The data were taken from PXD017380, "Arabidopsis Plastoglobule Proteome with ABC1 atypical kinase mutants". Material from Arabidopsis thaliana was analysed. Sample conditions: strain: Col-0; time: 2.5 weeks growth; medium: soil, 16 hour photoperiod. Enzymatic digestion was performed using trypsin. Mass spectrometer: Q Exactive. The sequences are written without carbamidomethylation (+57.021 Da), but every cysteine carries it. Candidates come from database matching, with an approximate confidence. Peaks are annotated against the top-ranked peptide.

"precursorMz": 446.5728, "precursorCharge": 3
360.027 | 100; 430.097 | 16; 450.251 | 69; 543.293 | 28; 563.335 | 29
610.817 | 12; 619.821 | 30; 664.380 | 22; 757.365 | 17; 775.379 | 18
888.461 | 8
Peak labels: y3 at 450.25, y4 at 563.34, y5 at 664.38, y10++ at 619.82, b5 at 543.29, b7 at 775.38, b8 at 888.46, y10-H2O++ at 610.82, b7-H2O at 757.37
Candidates:
- VGRTEMTLFQR (prob. 0.99)
Elemental formula: C57H96N18O17S
Monoisotopic mass: 1336.6922 Da
Intensity explained: 67%
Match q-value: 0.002